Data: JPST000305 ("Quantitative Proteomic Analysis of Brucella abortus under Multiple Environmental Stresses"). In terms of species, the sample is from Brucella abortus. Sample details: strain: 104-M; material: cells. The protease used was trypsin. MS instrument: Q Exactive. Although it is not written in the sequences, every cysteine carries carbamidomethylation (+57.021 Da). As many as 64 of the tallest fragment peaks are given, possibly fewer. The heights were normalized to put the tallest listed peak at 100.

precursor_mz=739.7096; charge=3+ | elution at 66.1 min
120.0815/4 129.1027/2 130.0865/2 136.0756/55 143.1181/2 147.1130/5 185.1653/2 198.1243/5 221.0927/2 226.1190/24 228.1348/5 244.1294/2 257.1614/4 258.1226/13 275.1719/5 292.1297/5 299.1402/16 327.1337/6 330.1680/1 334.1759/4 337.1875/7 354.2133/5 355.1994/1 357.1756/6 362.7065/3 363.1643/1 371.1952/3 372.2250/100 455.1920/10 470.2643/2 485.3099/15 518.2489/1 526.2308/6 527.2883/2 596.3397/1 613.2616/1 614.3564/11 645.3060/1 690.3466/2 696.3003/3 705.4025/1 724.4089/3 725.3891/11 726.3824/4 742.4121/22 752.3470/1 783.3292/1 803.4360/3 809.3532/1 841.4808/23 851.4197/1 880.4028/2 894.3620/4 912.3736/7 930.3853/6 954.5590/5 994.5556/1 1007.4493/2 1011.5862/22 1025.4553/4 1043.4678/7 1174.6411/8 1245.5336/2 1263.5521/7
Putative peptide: YYQASTSELYGLVQEIPQK
Posterior probability: 99%
Modified residues: none
Bonds covered: 15 of 18
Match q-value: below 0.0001
Protein match: GDP-mannose 4,6-dehydratase (gmd, Q57EK3)
Measured neutral mass: 2216.107 Da
Residues whose order the peaks leave open: T6-E8
Matched peaks:
120.0815/4[unassigned] 129.1027/2[y1-H2O] 130.0865/2[y1-NH3] 136.0756/55[imm. Y] 143.1181/2[unassigned] 147.1130/5[y1] 185.1653/2[unassigned] 198.1243/5[int PQ-CO] 221.0927/2[int YG] 226.1190/24[int PQ] 228.1348/5[int VQ] 244.1294/2[unassigned] 257.1614/4[y2-H2O] 258.1226/13[unassigned] 275.1719/5[y2] 292.1297/5[int YQ] 299.1402/16[a2] 327.1337/6[b2] 330.1680/1[int SEL] 334.1759/4[int LYG] 337.1875/7[unassigned] 354.2133/5[y3-H2O] 355.1994/1[y3-NH3] 357.1756/6[int VQE] 362.7065/3[y6-H2O++] 363.1643/1[int YQA] 371.1952/3[int QEI] 372.2250/100[y3] 455.1920/10[b3] 470.2643/2[int LVQE] 485.3099/15[y4] 518.2489/1[unassigned] 526.2308/6[b4] 527.2883/2[unassigned] 596.3397/1[y5-H2O] 613.2616/1[b5] 614.3564/11[y5] 645.3060/1[unassigned] 690.3466/2[unassigned] 696.3003/3[b6-H2O] 705.4025/1[unassigned] 724.4089/3[y6-H2O] 725.3891/11[y6-NH3] 726.3824/4[unassigned] 742.4121/22[y6] 752.3470/1[unassigned] 783.3292/1[b7-H2O] 803.4360/3[unassigned] 809.3532/1[unassigned] 841.4808/23[y7] 851.4197/1[unassigned] 880.4028/2[unassigned] 894.3620/4[unassigned] 912.3736/7[b8-H2O] 930.3853/6[b8] 954.5590/5[y8] 994.5556/1[y9-NH3] 1007.4493/2[unassigned] 1011.5862/22[y9] 1025.4553/4[b9-H2O] 1043.4678/7[b9] 1174.6411/8[y10] 1245.5336/2[b11-H2O] 1263.5521/7[b11]